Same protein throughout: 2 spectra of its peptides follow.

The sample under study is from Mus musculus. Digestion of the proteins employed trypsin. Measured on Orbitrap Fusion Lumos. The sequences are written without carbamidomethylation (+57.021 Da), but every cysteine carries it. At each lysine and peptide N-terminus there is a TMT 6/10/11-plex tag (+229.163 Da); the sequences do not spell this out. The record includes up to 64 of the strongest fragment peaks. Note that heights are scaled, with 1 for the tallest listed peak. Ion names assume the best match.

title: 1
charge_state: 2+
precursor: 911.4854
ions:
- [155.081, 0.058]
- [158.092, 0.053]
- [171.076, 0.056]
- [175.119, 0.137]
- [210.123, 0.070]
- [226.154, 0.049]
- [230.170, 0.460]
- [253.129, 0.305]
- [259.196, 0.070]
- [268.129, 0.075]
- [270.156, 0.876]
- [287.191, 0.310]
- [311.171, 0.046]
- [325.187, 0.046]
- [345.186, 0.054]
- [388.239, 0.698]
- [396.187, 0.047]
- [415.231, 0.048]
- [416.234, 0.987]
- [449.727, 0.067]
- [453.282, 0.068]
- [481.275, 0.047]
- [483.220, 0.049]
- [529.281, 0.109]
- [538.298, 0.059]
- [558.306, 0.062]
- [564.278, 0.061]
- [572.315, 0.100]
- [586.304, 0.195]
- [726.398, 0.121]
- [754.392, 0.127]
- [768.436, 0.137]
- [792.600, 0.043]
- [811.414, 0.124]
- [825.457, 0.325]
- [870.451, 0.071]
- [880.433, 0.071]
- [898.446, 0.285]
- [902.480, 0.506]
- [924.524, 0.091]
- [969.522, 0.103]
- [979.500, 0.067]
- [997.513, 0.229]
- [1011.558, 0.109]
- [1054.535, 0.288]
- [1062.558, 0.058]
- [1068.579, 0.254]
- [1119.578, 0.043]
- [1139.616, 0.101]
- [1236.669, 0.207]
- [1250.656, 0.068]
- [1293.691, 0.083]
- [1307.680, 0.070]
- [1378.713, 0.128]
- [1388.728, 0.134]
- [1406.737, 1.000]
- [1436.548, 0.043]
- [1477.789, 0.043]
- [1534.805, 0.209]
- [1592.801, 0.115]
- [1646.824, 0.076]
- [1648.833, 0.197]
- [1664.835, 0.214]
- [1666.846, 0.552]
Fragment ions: [(175.12, "y1 +R"), (345.19, "y3 +GP(ox)"), (572.32, "y6 +GAV"), (768.44, "y8 +PV"), (825.46, "y9 +G"), (924.52, "y10 +V"), (1011.56, "y11 +S"), (1068.58, "y12 +G"), (1139.62, "y13 +A"), (1236.67, "y14 +P"), (1293.69, "y15 +G"), (1406.74, "y16 +P(ox)"), (287.19, "b1 +G"), (416.23, "b2 +E"), (529.28, "b3 +P(ox)"), (586.30, "b4 +G"), (754.39, "b6 +PA"), (811.41, "b7 +G"), (898.45, "b8 +S"), (997.51, "b9 +V"), (1054.54, "b10 +G"), (1250.66, "b12 +PV"), (1307.68, "b13 +G"), (1378.71, "b14 +A"), (1477.79, "b15 +V"), (1534.81, "b16 +G"), (158.09, "y1-NH3"), (270.16, "y2-H2O"), (1388.73, "y16-H2O"), (880.43, "b8-H2O"), (979.50, "b9-H2O"), (259.20, "a1"), (388.24, "a2"), (558.31, "a4"), (726.40, "a6"), (870.45, "a8"), (969.52, "a9"), (902.48, "precursor-H2O 2+"), (155.08, "int. GP"), (171.08, "int. P(ox)G"), (268.13, "int. P(ox)GP"), (311.17, "int. GPVG"), (325.19, "int. PVGA"), (396.19, "int. P(ox)GPAG"), (481.28, "int. PVGAVG"), (483.22, "int. P(ox)GPAGS"), (230.17, "whole tag")]
Best hit: GEP(ox)GPAGSVGPVGAVGP(ox)R - 90%

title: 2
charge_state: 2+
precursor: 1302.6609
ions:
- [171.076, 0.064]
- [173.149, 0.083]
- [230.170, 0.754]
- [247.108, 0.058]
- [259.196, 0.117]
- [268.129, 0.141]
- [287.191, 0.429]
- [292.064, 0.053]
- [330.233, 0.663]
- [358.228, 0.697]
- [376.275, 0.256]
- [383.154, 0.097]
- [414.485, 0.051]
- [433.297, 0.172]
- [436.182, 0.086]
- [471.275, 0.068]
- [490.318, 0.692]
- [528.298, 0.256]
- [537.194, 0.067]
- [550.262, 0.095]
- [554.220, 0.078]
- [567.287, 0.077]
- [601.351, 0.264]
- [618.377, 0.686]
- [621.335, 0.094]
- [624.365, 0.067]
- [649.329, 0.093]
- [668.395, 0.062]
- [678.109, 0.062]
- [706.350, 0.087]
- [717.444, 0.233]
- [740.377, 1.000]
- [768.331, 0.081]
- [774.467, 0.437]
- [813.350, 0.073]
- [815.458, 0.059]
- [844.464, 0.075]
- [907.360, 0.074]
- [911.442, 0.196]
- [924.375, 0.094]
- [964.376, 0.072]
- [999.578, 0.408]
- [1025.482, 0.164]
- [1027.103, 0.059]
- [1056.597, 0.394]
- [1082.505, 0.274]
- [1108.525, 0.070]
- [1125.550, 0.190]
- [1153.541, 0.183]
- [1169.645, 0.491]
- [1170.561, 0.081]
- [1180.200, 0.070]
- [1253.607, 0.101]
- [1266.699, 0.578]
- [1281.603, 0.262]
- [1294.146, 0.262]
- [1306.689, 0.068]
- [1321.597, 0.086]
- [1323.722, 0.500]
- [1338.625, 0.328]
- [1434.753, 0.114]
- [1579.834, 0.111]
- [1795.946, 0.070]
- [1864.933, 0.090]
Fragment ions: [(376.28, "y1 +K"), (433.30, "y2 +G"), (490.32, "y3 +G"), (618.38, "y4 +Q"), (717.44, "y5 +V"), (774.47, "y6 +G"), (999.58, "y8 +PQ"), (1056.60, "y9 +G"), (1169.65, "y10 +P(ox)"), (1266.70, "y11 +P"), (1323.72, "y12 +G"), (1579.83, "y15 +GAQ"), (1864.93, "y18 +GNN"), (287.19, "b1 +G"), (358.23, "b2 +A"), (471.28, "b3 +P(ox)"), (528.30, "b4 +G"), (740.38, "b6 +PD"), (911.44, "b8 +GN"), (1025.48, "b9 +N"), (1082.51, "b10 +G"), (1153.54, "b11 +A"), (1281.60, "b12 +Q"), (1338.63, "b13 +G"), (601.35, "y4-NH3"), (1306.69, "y12-NH3"), (1434.75, "y13-NH3"), (1321.60, "b13-NH3"), (259.20, "a1"), (330.23, "a2"), (1125.55, "a11"), (1253.61, "a12"), (1294.15, "precursor-NH3 2+"), (171.08, "int. P(ox)G"), (268.13, "int. P(ox)GP"), (383.15, "int. P(ox)GPD"), (550.26, "int. PP(ox)GPQG"), (554.22, "int. P(ox)GPDGN"), (567.29, "int. PQGVQG"), (230.17, "whole tag")]
Best hit: GAP(ox)GPDGNNGAQGPP(ox)GPQGVQGGK - 90%

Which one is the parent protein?
Collagen alpha-2(I) chain (Col1a2, Q01149).

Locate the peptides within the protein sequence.
GAPGPDGNNGAQGPPGPQGVQGGK (526-549), GEPGPAGSVGPVGAVGPR (985-1002).

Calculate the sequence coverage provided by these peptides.
Of the 1372 residues in the protein, the peptides cover 42, or 3%.